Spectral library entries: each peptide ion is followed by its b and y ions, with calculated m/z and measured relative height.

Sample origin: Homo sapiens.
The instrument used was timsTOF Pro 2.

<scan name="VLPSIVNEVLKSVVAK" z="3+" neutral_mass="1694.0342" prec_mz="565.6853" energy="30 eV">
<mzs>317.22 503.32 593.36 631.41 693.42 744.50</mzs>
<intensities>100 60 42 36 65 14</intensities>
<ion>"y3" "y5" "y11²⁺" "y6" "y13²⁺" "y7"</ion>
</scan>

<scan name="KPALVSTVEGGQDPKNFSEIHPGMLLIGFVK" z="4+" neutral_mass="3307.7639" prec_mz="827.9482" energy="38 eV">
<mzs>282.18 297.19 393.25 410.28 450.27 509.34 537.82 596.38 606.35 662.89 676.44 697.42 754.41 920.56 977.59 993.00 1014.06 1039.58 1049.54 1074.64 1118.07 1167.64 1211.70 1282.66 1507.81</mzs>
<intensities>16 36 49 39 61 38 36 75 85 62 20 16 100 39 34 18 82 84 36 82 16 44 59 75 18</intensities>
<ion>"y5²⁺" "b3" "y3" "b4" "y4" "b5" "y10²⁺" "b6" "y11²⁺" "y12²⁺" "y6" "b7" "b15²⁺" "y8" "y9" "b19²⁺" "y18²⁺" "b11" "b20²⁺" "y10" "b21²⁺" "b12" "y11" "b13" "b15"</ion>
</scan>

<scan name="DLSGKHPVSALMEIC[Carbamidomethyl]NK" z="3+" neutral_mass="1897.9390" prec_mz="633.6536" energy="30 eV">
<mzs>261.16 319.67 397.68 417.73 421.19 461.24 496.76 501.27 534.27 553.30 631.32 638.33 663.31 683.35 699.85 735.38 792.41 794.35 835.92 907.44 921.48 978.47 1065.51 1105.60 1261.63 1365.68 1398.69</mzs>
<intensities>51 12 85 50 42 100 71 22 22 55 46 30 34 24 41 55 25 30 13 26 60 11 53 25 35 59 44</intensities>
<ion>"y2" "b6²⁺" "y6²⁺" "b8²⁺" "y3" "b9²⁺" "b10²⁺" "b5" "y4" "b11²⁺" "y11²⁺" "b6" "y5" "b13²⁺" "y12²⁺" "b7" "y14²⁺" "y6" "y15²⁺" "y7" "b9" "y8" "y9" "b11" "y11" "b13" "y12"</ion>
</scan>

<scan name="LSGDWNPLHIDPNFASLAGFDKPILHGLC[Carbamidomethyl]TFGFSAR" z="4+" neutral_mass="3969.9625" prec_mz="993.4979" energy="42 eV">
<mzs>373.17 537.28 558.27 559.25 626.80 673.29 673.33 683.34 684.35 730.35 785.39 788.41 803.89 839.40 852.46 882.92 883.43 909.97 939.46 945.42 974.98 1003.49 1012.01 1020.49 1047.53 1058.51 1104.08 1115.53 1133.57 1134.54 1147.59 1183.11 1198.59 1247.11 1248.60 1252.59 1256.64 1360.20 1362.19 1365.67 1428.73 1476.25 1575.81 1677.80</mzs>
<intensities>33 24 37 22 63 21 22 15 83 50 11 70 55 42 48 11 100 46 77 48 76 13 75 22 41 21 52 41 56 12 24 57 50 41 76 62 29 10 57 22 38 13 23 10</intensities>
<ion>"b4" "y5" "y10²⁺" "b5" "y11²⁺" "b6" "b12²⁺" "y12²⁺" "y6" "b13²⁺" "y7" "y14²⁺" "b14²⁺" "b15²⁺" "y15²⁺" "b16²⁺" "b8" "y16²⁺" "b17²⁺" "y8" "b18²⁺" "b19²⁺" "y18²⁺" "b9" "y19²⁺" "y9" "y20²⁺" "y10" "b10" "b21²⁺" "y21²⁺" "y22²⁺" "b22²⁺" "b23²⁺" "b11" "y11" "y23²⁺" "b25²⁺" "y25²⁺" "y12" "b26²⁺" "y27²⁺" "y14" "b15"</ion>
</scan>